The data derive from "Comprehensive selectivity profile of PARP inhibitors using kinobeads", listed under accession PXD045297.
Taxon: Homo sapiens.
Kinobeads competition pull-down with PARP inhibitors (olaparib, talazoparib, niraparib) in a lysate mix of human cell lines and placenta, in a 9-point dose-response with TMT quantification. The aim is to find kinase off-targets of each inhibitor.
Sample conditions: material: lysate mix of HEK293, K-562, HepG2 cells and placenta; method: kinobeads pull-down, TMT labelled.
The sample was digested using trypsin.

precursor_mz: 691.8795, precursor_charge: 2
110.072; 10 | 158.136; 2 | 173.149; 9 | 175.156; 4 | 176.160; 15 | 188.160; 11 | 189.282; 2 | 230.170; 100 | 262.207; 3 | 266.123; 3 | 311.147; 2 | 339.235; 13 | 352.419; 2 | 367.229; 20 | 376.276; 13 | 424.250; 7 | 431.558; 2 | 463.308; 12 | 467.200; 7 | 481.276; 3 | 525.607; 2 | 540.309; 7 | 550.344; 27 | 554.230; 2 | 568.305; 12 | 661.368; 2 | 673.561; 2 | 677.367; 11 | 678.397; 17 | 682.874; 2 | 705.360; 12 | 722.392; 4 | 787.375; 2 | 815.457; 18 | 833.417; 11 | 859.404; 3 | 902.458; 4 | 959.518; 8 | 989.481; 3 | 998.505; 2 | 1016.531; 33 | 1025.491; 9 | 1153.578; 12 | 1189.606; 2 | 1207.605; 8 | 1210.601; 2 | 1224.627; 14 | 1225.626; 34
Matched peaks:
- imm(H), 110.072
- intact tag, 230.170
- internal-HQ, 266.123
- a1, 339.235
- b1, 367.229
- y1, 376.276
- b2, 424.250
- y2, 463.308
- b3, 481.276
- a4, 540.309
- y3, 550.344
- b4, 568.305
- y4-17, 661.368
- a5, 677.367
- y4, 678.397
- parent-18^2+, 682.874
- b5, 705.360
- y5, 815.457
- b6, 833.417
- y7, 959.518
- b8-18, 989.481
- y8, 1016.531
Best candidate: [TMT6plex]-HGGSHQSSK[TMT6plex]
Probability: 0.99
Alternatives: none found
Mods: a TMT 6/10/11-plex tag on the N-terminus and a TMT 6/10/11-plex tag on K9; Theoretical neutral mass: 1381.7468 Da; Error: -1.7 ppm; Explained intensity: 68%; Bonds covered: 8 of 8; Organism: Homo sapiens; Precursor neutral mass: 1381.744 Da